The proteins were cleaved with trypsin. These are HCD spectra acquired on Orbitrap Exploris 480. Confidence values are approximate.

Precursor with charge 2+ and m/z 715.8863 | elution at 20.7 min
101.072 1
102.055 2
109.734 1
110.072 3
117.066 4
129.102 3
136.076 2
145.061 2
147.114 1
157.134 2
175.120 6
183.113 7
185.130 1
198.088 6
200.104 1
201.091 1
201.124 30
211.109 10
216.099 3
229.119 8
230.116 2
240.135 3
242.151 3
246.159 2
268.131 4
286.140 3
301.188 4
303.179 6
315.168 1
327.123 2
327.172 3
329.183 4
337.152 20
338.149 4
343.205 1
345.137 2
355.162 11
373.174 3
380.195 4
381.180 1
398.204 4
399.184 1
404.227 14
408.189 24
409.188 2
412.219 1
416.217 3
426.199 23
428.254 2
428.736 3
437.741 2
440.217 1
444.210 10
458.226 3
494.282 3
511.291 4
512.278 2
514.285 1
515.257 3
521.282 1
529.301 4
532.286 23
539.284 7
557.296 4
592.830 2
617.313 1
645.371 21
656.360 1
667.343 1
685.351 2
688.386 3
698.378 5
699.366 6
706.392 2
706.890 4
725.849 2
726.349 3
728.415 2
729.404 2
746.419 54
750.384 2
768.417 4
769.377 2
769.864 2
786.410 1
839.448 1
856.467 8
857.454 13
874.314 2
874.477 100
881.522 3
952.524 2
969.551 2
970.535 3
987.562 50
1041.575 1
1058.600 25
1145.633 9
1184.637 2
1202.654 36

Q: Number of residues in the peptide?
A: Peptide length = 14 residues.

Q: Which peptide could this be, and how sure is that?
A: EVGSAIQTIQTGAR (prob. 0.99)

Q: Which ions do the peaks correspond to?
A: [(101.072, "immonium Q"), (102.055, "a1"), (117.066, "internal GS-CO"), (145.061, "internal GS"), (157.134, "internal AI-CO"), (175.120, "y1"), (185.130, "internal AI"), (198.088, "internal GSA-H2O"), (201.124, "a2"), (211.109, "b2-H2O"), (216.099, "internal GSA"), (229.119, "b2"), (230.116, "internal QT"), (242.151, "internal IQ"), (246.159, "y2"), (268.131, "b3-H2O"), (286.140, "b3"), (303.179, "y3"), (315.168, "internal VGSA"), (329.183, "internal GSAI"), (355.162, "b4-H2O"), (373.174, "b4"), (404.227, "y4"), (416.217, "a5"), (426.199, "b5-H2O"), (428.736, "y8-H2O(2+)"), (437.741, "y8(2+)"), (444.210, "b5"), (494.282, "y9(2+)"), (515.257, "y5-NH3"), (529.301, "a6"), (532.286, "y5"), (539.284, "b6-H2O"), (557.296, "b6"), (592.830, "y12-H2O(2+)"), (645.371, "y6"), (667.343, "b7-H2O"), (685.351, "b7"), (728.415, "y7-H2O"), (746.419, "y7"), (769.377, "b8-NH3"), (856.467, "y8-H2O"), (857.454, "y8-NH3"), (874.477, "y8"), (969.551, "y9-H2O"), (970.535, "y9-NH3"), (987.562, "y9"), (1041.575, "y10-NH3"), (1058.600, "y10"), (1145.633, "y11"), (1184.637, "y12-H2O"), (1202.654, "y12")]